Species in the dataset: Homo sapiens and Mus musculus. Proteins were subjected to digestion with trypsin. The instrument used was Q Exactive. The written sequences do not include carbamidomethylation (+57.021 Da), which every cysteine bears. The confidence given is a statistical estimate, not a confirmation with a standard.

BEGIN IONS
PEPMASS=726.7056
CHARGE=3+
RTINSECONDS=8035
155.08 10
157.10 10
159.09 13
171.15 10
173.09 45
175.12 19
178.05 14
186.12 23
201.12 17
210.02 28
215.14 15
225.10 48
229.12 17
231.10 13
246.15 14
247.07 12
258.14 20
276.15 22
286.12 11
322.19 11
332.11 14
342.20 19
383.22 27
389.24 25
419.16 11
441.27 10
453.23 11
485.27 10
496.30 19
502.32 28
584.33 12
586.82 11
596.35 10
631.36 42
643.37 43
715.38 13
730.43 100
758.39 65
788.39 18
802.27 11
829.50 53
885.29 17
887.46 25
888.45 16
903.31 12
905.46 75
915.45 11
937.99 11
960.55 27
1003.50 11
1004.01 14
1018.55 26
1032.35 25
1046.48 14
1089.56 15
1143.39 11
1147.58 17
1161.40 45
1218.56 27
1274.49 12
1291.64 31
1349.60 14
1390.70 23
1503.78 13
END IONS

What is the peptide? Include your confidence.
ATMDAGKLVSDEMVVELIEK (prob. 99%)

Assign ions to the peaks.
276.15 [y2+] | 389.24 [y3+] | 502.32 [y4+] | 631.36 [y5+] | 730.43 [y6+] | 829.50 [y7+] | 960.55 [y8+] | 1291.64 [y11+] | 1390.70 [y12+] | 1503.78 [y13+] | 937.99 [y17++] | 1003.50 [y18++] | 173.09 [b2+] | 419.16 [b4+] | 788.39 [b8+] | 887.46 [b9+] | 1218.56 [b12+] | 1349.60 [b13+] | 258.14 [y2-H2O+] | 155.08 [b2-H2O+] | 286.12 [b3-H2O+] | 1089.56 [p++] | 186.12 [internal GK] | 201.12 [internal VE-CO] | 229.12 [internal VE] | 247.07 [internal MD] | 332.11 [internal SDE] | 342.20 [internal VEL] | 441.27 [internal VVEL] | 1004.01 [y18++ isotope]

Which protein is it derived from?
Adenylate kinase 2, mitochondrial (AK2, P54819, Homo sapiens), residues 66 to 85; number of other genes with the same peptide: 1.

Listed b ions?
b2, b4, b8, b9, b12 and b13.

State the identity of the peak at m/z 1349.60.
m/z 1349.60 is identified as b13+, representing the first 13 residues (ATMDAGKLVSDEM), charge 1+.